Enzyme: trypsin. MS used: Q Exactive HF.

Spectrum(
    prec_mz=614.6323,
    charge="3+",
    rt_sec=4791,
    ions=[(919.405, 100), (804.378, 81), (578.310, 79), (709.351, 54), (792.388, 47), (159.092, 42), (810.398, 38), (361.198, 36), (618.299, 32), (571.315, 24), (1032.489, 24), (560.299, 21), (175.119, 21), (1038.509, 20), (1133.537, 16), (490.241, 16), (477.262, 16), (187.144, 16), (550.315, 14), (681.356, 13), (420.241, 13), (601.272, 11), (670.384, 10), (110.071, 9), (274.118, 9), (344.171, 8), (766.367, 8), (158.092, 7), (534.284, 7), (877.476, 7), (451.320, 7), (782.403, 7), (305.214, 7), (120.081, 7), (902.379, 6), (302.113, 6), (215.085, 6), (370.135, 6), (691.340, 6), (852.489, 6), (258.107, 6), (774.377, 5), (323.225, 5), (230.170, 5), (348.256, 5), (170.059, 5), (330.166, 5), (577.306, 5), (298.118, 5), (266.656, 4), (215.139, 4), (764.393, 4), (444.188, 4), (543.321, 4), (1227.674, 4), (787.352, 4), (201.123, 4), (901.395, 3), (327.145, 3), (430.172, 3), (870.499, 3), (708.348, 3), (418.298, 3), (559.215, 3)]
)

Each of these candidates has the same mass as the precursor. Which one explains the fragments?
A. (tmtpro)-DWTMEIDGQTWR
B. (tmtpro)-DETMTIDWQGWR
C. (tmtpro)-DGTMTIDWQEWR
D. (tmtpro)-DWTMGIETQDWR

Option C, (tmtpro)-DGTMTIDWQEWR. Matches among the b and y ions: 3 for A, 3 for B, 14 for C and 3 for D.

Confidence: confident, 99%
Peaks accounted for: y1 175.119, y2 361.198, y3 490.241, y4 618.299, y5 804.378, y6 919.405, y7 1032.489, y8 1133.537, b1 420.241, b2 477.262, b3 578.310, b4 709.351, b5 810.398, b7 1038.509, y1-NH3 158.092, y2-NH3 344.171, y4-NH3 601.272, y5-NH3 787.352, y6-H2O 901.395, y6-NH3 902.379, b3-H2O 560.299, b4-H2O 691.340, b5-H2O 792.388, a3 550.315, a4 681.356, a5 782.403, TI-CO internal 187.144, TI internal 215.139, QE internal 258.107, DW-CO internal 274.118, DW internal 302.113, TID internal 330.166, DWQ internal 430.172, WQE internal 444.188, DWQE internal 559.215, immonium W 159.092, tag ion 305.214